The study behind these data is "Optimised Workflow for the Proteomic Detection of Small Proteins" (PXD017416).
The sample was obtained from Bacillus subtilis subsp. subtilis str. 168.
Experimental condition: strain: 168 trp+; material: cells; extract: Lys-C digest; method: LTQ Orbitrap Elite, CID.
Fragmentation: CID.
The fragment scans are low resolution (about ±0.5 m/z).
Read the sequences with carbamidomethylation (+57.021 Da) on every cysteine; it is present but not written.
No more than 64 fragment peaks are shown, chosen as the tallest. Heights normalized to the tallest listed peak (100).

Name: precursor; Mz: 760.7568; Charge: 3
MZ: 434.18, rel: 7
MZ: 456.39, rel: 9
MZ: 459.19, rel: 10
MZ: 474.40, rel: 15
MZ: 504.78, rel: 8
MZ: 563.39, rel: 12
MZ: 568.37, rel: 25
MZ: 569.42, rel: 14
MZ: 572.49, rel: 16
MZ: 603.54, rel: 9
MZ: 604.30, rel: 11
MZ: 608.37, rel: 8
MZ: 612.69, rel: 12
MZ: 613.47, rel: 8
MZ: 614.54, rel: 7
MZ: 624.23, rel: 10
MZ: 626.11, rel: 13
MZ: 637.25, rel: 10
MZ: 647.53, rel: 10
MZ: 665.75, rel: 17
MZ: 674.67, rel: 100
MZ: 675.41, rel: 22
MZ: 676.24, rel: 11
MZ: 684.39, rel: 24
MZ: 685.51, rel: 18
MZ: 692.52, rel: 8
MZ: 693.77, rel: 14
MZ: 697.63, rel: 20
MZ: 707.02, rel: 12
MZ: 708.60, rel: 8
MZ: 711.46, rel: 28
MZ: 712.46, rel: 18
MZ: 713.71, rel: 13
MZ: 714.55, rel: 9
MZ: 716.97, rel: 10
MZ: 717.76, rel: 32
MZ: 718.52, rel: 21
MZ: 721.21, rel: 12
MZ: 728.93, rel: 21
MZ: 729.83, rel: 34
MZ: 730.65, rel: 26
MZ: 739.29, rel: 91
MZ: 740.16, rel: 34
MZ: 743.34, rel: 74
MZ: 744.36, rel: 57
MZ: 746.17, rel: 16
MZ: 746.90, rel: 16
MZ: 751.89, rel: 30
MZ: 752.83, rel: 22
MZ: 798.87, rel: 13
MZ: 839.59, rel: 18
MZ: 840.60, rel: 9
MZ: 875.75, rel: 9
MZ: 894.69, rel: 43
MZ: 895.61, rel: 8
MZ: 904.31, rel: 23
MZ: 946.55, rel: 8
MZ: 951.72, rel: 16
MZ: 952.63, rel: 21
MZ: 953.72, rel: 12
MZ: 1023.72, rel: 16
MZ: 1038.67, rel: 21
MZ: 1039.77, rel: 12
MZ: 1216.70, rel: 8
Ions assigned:
474.40 y4
684.39 y6 +PL
894.69 y8 +PI
951.72 y9 +G
1038.67 y10 +S
572.49 b11^2
665.75 b13^2 +VS
904.31 b18^2
952.63 b19^2 +P
798.87 y16^2 or b16^2
895.61 y8+i
1039.77 y10+i
Peptide candidates:
  (carb)-IVETAKRSGASVSGPIPLPTEK (0.25)
  IVETAK(carb)RSGASVSGPIPLPTEK (0.10)
  other (0.65)
Too few site-determining ions to place the modification firmly.